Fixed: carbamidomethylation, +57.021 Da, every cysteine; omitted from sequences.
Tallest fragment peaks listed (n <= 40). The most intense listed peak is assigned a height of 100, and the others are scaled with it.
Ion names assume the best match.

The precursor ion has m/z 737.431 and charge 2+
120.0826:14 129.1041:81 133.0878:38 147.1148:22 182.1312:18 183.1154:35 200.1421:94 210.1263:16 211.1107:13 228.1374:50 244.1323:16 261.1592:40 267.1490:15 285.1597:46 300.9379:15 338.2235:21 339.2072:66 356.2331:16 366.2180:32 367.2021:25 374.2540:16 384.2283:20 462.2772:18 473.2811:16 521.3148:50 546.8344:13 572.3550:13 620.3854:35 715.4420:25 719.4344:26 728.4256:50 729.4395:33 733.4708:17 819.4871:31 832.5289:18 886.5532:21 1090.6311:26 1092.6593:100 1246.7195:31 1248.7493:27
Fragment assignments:
* 147.1148 = y_1 +K
* 261.1592 = y_2 +N
* 521.3148 = y_4 +FI
* 620.3854 = y_5 +V
* 733.4708 = y_6 +I
* 1090.6311 = y_9 +EDL
* 1246.7195 = y_11 +GV
* 228.1374 = b_2 +QV
* 285.1597 = b_3 +G
* 384.2283 = b_4 +V
* 129.1041 = y_1-18
* 244.1323 = y_2-17
* 356.2331 = y_3-18
* 210.1263 = b_2-18
* 211.1107 = b_2-17
* 267.1490 = b_3-18
* 366.2180 = b_4-18
* 367.2021 = b_4-17
* 200.1421 = a_2
* 728.4256 = parent-18(2+)
* 120.0826 = Imm-F
Best hit: QVGVEDLIVFINK
Confidence: very high
Bonds covered: 8 of 12; Source protein: Elongation factor Tu (tuf, A0AAW8R7R3); Residues: 125-137; Organism: Carnobacterium divergens; Residues whose order the peaks leave open: Q1-V2, E5-L7, F10-I11

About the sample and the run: Sample conditions: material: bacterial cells; medium: meat simulation medium; time: exponential growth phase. For digestion, trypsin was used. Fragmentation was carried out by HCD, with Q Exactive HF-X as the instrument.